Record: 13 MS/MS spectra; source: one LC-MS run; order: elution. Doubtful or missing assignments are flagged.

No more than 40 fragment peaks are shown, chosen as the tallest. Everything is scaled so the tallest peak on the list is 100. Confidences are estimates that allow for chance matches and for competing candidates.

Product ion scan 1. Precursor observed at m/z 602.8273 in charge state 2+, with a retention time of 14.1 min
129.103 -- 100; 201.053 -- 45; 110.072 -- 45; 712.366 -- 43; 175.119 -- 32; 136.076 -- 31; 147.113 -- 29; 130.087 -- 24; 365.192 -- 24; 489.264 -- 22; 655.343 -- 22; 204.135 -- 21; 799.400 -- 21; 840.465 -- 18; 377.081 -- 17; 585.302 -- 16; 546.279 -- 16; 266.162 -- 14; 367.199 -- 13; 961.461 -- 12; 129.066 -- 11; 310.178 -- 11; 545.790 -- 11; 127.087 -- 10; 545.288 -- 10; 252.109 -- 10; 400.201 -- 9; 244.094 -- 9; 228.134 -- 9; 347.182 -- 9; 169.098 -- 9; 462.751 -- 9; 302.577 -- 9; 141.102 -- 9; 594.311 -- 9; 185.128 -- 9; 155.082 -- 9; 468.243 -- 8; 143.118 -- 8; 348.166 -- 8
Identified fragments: -
Top hit: none found

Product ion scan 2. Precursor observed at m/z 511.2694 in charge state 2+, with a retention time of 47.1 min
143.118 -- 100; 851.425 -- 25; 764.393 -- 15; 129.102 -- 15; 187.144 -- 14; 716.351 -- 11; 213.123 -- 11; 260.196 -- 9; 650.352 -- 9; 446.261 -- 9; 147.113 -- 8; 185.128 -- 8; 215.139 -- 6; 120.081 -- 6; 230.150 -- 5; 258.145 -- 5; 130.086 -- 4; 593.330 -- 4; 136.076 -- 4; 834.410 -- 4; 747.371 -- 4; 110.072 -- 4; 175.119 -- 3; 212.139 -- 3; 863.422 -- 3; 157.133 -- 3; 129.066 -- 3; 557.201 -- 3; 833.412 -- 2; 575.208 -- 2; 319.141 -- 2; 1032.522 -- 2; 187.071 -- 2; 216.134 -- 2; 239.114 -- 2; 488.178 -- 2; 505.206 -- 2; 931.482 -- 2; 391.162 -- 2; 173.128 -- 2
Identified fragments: 147.113 y1 +K, 260.196 y2 +I, 446.261 y4 +GE, 593.330 y5 +F, 650.352 y6 +G, 764.393 y7 +N, 851.425 y8 +S, 258.145 b2 +(cam)-LS, 129.102 y1-18, 130.086 y1-17, 747.371 y7-17, 833.412 y8-18, 143.118 a1, 230.150 a2, 187.071 int. GE, 319.141 int. NGF, 391.162 int. GFGE, 120.081 immonium F
Top hit: (cam)-LSNGFGEIK (80%)

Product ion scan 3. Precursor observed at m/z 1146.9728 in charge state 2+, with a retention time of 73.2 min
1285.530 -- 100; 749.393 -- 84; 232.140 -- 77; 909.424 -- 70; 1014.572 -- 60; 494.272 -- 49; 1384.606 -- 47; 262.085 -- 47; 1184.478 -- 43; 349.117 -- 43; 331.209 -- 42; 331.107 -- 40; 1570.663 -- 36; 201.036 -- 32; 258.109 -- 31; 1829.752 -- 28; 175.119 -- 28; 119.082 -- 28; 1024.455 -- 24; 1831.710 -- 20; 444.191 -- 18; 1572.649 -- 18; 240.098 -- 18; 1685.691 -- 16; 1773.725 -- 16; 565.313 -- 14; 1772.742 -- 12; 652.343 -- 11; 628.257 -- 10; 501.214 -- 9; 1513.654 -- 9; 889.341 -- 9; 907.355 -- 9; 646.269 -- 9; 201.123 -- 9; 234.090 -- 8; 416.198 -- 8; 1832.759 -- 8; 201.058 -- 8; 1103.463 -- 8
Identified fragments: 175.119 y1 +R, 232.140 y2 +G, 331.209 y3 +V, 494.272 y4 +Y, 565.313 y5 +A, 652.343 y6 +S, 749.393 y7 +P, 909.424 y8 +C(cam), 1024.455 y9 +D, 1184.478 y10 +C(cam), 1285.530 y11 +T, 1384.606 y12 +V, 1513.654 y13 +E, 1570.663 y14 +G, 1685.691 y15 +D, 1829.752 y17 +GS, 262.085 b2 +TC(cam), 349.117 b3 +S, 907.355 b9, 331.107 b3-18, 444.191 b4-18, 501.214 b5-18, 889.341 b9-18, 234.090 a2, 201.123 int. SL
Top hit: TC(cam)SLGSDGEVTC(cam)DC(cam)PSAYVGR picked at isotope +2 (99%)

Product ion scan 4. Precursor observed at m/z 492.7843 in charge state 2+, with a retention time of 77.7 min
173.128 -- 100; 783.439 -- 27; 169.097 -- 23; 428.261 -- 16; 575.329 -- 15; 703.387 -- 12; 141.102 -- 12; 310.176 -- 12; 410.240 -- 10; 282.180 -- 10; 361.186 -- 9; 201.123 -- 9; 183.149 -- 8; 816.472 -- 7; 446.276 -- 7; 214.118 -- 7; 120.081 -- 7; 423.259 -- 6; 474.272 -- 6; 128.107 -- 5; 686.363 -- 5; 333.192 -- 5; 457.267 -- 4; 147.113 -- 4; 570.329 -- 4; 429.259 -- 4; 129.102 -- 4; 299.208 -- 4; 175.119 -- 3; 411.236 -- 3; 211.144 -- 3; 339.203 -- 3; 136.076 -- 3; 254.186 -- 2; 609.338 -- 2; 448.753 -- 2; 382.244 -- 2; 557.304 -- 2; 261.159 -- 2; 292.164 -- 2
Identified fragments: 147.113 y1 +K, 310.176 y2 +Y, 423.259 y3 +L, 570.329 y4 +F, 783.439 y7 +GGV, 201.123 b2 +SI, 129.102 y1-18, 292.164 y2-18, 173.128 a2, 214.118 int. GGV, 261.159 int. FL, 361.186 int. GGVF, 120.081 immonium F, 136.076 immonium Y
Top hit: SIGGVFLYK picked at isotope +1 (99%)

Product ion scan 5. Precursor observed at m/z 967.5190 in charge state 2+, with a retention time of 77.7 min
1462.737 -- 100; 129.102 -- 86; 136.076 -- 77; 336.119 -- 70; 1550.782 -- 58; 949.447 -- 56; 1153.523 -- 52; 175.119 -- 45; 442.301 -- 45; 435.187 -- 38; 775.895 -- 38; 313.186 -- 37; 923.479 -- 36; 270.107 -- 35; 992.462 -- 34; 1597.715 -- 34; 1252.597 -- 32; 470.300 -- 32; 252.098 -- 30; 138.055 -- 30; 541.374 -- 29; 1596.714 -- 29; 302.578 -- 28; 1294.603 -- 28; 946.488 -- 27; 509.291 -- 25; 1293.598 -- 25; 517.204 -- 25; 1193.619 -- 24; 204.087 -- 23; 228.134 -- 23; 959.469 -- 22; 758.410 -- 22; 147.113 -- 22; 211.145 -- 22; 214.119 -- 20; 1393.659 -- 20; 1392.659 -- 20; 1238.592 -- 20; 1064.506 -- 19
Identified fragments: 175.119 y1 +R, 1153.523 y10, 1252.597 y11 +V, 1462.737 y13 +PI, 470.300 b4, 442.301 a4
Top hit: KIDLPIVSSSTC(cam)QSQLR picked at isotope +2 (90%)

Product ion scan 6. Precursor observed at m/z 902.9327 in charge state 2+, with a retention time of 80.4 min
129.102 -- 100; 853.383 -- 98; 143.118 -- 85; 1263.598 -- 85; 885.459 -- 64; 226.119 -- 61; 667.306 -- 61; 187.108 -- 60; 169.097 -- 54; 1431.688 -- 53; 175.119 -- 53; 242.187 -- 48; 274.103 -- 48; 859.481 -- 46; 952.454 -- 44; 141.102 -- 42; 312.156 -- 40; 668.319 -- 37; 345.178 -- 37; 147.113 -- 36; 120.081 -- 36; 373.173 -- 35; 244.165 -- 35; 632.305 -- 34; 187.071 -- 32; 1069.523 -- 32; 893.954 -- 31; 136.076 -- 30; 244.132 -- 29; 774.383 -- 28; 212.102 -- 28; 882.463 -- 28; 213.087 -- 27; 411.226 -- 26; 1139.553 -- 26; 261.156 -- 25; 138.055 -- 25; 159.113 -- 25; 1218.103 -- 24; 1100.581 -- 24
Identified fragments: 147.113 y1 +K, 261.156 y2 +N, 667.306 y5 +YQD, 853.383 y6 +W, 952.454 y7 +V, 1263.598 y10 +PDV, 632.305 y10^2, 1431.688 y12 +PA, 187.108 b2 +VS, 244.132 b3 +G, 373.173 b4 +E, 129.102 y1-18, 169.097 b2-18, 226.119 b3-18, 159.113 a2, 345.178 a4, 187.071 int. GE, 213.087 int. PD, 274.103 int. SGE, 312.156 int. PDV, 411.226 int. PDVV, 136.076 immonium Y
Top hit: VSGEPAPDVVWYQDNK picked at isotope +1 (99%)

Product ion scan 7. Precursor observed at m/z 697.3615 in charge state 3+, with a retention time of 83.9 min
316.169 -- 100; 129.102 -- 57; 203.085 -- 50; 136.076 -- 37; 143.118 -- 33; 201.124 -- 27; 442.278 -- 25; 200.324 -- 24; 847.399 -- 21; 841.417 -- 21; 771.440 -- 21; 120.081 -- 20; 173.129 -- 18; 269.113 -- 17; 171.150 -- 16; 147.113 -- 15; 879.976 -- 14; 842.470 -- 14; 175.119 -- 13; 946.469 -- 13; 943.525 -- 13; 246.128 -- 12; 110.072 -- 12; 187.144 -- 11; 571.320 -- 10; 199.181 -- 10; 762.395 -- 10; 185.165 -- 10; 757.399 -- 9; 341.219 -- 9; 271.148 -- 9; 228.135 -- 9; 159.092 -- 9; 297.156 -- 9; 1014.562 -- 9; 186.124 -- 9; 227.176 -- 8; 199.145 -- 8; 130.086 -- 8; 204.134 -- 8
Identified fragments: 175.119 y1 +R, 442.278 y4 +PIG, 571.320 y5 +E, 771.440 y7 +SL, 842.470 y8 +A, 943.525 y9 +T, 1014.562 y10 +A, 847.399 b8, 946.469 b9 +V
Top hit: KAAC(cam)DTSLVQATASLEPIGR picked at isotope +2 (50%); KAAC(cam)DTSLVQ(deam)ATASLEPIGR picked at isotope +1 (40%)
Either deamidation, or the instrument picked a heavier isotope.

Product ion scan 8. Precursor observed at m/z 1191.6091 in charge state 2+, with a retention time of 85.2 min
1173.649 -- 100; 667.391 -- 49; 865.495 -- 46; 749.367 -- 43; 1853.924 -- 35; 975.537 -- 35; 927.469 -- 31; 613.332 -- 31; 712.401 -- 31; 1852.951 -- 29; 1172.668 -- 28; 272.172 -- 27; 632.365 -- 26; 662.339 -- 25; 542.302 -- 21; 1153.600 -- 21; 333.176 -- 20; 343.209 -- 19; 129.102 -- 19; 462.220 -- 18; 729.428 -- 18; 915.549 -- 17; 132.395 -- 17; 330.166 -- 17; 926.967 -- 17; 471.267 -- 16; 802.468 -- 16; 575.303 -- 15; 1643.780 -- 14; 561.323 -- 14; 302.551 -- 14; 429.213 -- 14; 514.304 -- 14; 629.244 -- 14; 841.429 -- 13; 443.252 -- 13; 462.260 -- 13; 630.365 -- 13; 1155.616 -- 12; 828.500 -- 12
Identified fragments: 272.172 y2 +PR, 343.209 y3 +A, 471.267 y4 +Q, 667.391 y6 +PV, 865.495 y8 +PT, 1153.600 y11 +SSN, 1643.780 y15, 1853.924 y17 +PI, 927.469 y17^2
Top hit: STSGPVPIN(deam)NNFSSNPTPVQAPR (30%); STSGPVPINN(deam)NFSSNPTPVQAPR (30%); STSGPVPINNN(deam)FSSNPTPVQAPR (25%)

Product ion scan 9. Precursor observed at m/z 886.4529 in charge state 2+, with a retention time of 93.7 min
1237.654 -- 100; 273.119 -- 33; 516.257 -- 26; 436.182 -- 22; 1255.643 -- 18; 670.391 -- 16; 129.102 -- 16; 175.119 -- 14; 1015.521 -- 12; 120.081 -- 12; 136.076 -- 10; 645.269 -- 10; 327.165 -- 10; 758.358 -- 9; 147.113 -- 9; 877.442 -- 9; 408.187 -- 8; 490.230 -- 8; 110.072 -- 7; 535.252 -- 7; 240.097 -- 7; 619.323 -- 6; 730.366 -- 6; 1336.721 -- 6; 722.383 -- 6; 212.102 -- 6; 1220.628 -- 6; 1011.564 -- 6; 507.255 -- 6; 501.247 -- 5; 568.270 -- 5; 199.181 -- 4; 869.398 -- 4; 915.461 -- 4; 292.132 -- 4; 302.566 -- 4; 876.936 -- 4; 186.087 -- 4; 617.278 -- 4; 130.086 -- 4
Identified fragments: 175.119 y1 +R, 722.383 y6, 1255.643 y11, 516.257 b4, 1237.654 y11-18, 619.323 y11-18^2, 876.936 parent-18^2, 877.442 parent-17^2, 110.072 immonium H, 120.081 immonium F
Top hit: RPFDPLAHDLEASFR picked at isotope +1 (45%)

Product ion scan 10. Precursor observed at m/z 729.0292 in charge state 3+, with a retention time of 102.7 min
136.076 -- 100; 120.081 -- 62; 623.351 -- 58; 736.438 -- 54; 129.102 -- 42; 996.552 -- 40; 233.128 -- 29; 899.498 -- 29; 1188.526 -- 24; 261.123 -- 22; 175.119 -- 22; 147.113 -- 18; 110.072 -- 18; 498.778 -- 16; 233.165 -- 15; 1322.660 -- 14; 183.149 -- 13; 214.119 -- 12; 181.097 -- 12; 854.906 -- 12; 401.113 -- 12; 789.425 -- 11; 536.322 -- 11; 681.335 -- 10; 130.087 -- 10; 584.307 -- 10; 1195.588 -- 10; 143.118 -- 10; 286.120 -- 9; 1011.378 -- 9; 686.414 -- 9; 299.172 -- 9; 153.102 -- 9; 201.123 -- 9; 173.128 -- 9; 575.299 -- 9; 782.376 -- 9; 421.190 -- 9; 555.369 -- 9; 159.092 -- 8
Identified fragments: 175.119 y1 +R, 536.322 y4 +TLF, 623.351 y5 +S, 736.438 y6 +L, 899.498 y7 +Y, 996.552 y8 +P, 498.778 y8^2, 214.119 b3 +GGV, 681.335 b8, 782.376 b9 +T, 1188.526 b13, 173.128 int. LS-28, 201.123 int. LS, 233.128 int. PY-28, 261.123 int. PY, 110.072 immonium H, 120.081 immonium F, 136.076 immonium Y
Top hit: GGVATSHATSFGDPYLSTLFR picked at isotope +1 (90%)

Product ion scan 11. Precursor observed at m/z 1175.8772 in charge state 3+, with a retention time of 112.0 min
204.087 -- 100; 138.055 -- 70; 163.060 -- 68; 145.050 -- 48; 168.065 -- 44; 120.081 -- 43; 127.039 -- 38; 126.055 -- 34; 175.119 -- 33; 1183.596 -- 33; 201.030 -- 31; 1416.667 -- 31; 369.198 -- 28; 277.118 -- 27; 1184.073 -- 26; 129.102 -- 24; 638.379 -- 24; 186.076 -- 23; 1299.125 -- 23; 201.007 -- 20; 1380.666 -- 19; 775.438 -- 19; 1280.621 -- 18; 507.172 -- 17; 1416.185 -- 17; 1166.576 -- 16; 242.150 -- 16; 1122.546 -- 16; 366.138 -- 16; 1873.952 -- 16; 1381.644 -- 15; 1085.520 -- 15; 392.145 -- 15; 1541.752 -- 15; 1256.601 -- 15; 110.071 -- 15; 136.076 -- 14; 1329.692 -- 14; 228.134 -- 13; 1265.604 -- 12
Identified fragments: 175.119 y1 +R, 369.198 y3 +GH, 638.379 y6 +GLV, 775.438 y7 +H, 1166.576 y10 +NNY, 1280.621 y11 +N, 1085.520 y19^2, 1183.596 y21^2 +PV, 1299.125 y24^2 +SGS, 1380.666 y25^2 +Y, 1416.185 y26^2 +A, 277.118 b2 +FE, 392.145 b3 +D, 507.172 b4 +D, 110.071 immonium H, 120.081 immonium F, 136.076 immonium Y
Top hit: FEDDSVAYSGSPVTGEINDFINNNYHGLVGHR picked at isotope +2 (90%)

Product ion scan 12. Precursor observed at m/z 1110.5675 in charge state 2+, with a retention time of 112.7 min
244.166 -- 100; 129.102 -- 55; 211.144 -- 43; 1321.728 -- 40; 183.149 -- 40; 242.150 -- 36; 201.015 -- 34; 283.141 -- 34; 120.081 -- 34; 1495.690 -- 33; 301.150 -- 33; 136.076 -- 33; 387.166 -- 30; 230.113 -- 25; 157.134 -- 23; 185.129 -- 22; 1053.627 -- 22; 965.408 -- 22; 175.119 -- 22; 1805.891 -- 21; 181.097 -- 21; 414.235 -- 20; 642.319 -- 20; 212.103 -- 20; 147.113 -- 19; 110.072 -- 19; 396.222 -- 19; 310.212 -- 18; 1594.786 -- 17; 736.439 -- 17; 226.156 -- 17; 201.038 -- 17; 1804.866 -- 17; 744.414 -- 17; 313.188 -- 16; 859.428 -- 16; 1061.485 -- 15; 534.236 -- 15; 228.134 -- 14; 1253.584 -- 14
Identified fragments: 147.113 y1 +K, 244.166 y2 +P, 744.414 y6, 859.428 y7 +D, 1495.690 y13, 185.129 b2 +AI, 242.150 b3 +G, 313.188 b4 +A, 414.235 b5 +T, 129.102 y1-18, 226.156 y2-18, 396.222 b5-18, 157.134 a2, 212.103 int. GAT-18, 230.113 int. GAT, 310.212 int. PIV, 136.076 immonium Y
Top hit: AIGATPIVGGEYMVDC(cam)NLIPK picked at isotope +2 (99%)

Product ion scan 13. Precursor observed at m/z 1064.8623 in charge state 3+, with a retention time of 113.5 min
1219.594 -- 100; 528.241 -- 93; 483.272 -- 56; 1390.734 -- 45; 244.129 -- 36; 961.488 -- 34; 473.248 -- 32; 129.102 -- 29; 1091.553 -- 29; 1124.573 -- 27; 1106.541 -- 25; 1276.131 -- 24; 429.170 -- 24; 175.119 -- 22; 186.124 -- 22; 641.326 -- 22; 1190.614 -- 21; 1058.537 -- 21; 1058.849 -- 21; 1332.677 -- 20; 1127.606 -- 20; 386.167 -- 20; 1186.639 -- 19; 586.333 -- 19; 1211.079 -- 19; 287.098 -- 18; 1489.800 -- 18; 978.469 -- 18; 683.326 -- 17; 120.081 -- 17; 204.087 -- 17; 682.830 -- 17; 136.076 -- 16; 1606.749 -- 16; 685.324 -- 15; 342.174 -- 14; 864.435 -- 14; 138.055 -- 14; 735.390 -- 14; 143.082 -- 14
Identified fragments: 175.119 y1 +R, 864.435 y6, 961.488 y7 +P, 1186.639 y9 +PK, 1106.541 b19-18^2, 1058.537 parent-17^3, 120.081 immonium F
Top hit: QEDDGNKLIFEC(cam)QLLSNPKPDIQWFR picked at isotope +2 (60%)

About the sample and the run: The biological source of the sample is Tenebrio molitor. The study profiles the proteomes of adult yellow mealworm gonads to follow reproductive ageing. Ovaries and testes were taken from one eclosion cohort at 1, 20 and 50 days after eclosion: newly emerged adults, peak oviposition and post-peak. Sample conditions: material: ovary; time: 1 days post-eclosion. Protein digestion was performed with trypsin. Instrument: Q Exactive HF; fragmentation: HCD.